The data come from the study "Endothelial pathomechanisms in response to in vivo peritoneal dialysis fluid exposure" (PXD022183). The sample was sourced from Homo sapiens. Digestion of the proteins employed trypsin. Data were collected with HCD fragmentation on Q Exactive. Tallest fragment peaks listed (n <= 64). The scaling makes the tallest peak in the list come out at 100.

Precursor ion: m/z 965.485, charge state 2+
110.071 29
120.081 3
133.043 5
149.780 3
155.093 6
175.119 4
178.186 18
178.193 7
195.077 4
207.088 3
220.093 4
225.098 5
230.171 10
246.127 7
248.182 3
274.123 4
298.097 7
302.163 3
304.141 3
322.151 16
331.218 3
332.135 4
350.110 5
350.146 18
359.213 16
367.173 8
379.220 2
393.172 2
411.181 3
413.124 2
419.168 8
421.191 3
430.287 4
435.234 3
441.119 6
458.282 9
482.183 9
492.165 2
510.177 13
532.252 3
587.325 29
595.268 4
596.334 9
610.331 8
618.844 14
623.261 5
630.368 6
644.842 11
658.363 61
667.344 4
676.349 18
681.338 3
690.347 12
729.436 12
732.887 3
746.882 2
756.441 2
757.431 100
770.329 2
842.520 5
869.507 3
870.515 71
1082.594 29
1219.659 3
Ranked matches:
- (tmt)-EVEAVIPDHC(cam)IFASN	99%
Modifications: a TMT 6/10/11-plex tag on the N-terminus and carbamidomethylation on C10
Monoisotopic mass: 1928.9505 Da
Intensity explained: 71%
Backbone bonds with an ion: 11 of 14
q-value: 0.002
Order taken from the database: P7-D8, F12-A13, S14-N15
Peaks accounted for:
- 110.071: Imm-H
- 120.081: Imm-F
- 133.043: Imm-C(cam)
- 220.093: y2
- 230.171: intact tag
- 246.127: C(cam)I-CO internal
- 274.123: C(cam)I internal
- 298.097: HC(cam) internal
- 331.218: a1
- 350.146: PDH internal
- 359.213: b1
- 411.181: HC(cam)I internal
- 413.124: DHC(cam) internal
- 421.191: C(cam)IF internal
- 430.287: a2
- 458.282: b2
- 510.177: PDHC(cam) internal
- 587.325: b3
- 610.331: b9(2+)
- 623.261: PDHC(cam)I internal
- 630.368: a4
- 658.363: b4
- 681.338: b10-H2O(2+)
- 690.347: b10(2+)
- 729.436: a5
- 746.882: b11(2+)
- 757.431: b5
- 770.329: PDHC(cam)IF internal
- 842.520: a6
- 870.515: b6
- 1082.594: b8
- 1219.659: b9